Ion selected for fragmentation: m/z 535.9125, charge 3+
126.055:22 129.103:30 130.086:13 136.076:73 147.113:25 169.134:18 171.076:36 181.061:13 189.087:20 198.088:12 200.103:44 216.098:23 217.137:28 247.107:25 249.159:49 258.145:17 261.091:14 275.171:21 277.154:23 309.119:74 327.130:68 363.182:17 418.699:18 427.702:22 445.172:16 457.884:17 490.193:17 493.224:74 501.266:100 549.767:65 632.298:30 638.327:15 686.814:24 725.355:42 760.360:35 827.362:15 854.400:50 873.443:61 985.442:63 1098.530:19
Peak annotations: 147.113 -> y1; 275.171 -> y2; 501.266 -> y4; 638.327 -> y5; 725.355 -> y6; 363.182 -> y6++; 854.400 -> y7; 427.702 -> y7++; 985.442 -> y8; 493.224 -> y8++; 1098.530 -> y9; 549.767 -> y9++; 129.103 -> y1-H2O; 130.086 -> y1-NH3; 258.145 -> y2-NH3; 418.699 -> y7-H2O++; 686.814 -> y11-NH3++; 327.130 -> b3-H2O; 490.193 -> b4-H2O; 189.087 -> a2; 198.088 -> int SQ-H2O; 216.098 -> int SQ; 249.159 -> int YL-CO; 261.091 -> int ME; 277.154 -> int YL; 136.076 -> Imm-Y
Top candidate: ESQYLMESHPEQK (confidence 99%)
Modifications: none | Chemical formula: C68H104N18O25S | Theoretical neutral mass: 1604.7141 Da | Precursor error: +1.0 ppm | Intensity explained: 68% | Bond coverage: 8 of 12 | Protein match: Spectrin beta chain, erythrocytic (Sptb, P15508) | Protein's organism: Mus musculus | Measured neutral mass: 1604.716 Da | Residues the ladder does not order: E1-Y4, P10-E11

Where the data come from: Sample source (organism): Mus musculus. Recorded for this sample: material: brain. The digesting enzyme was trypsin. Instrument | Q Exactive.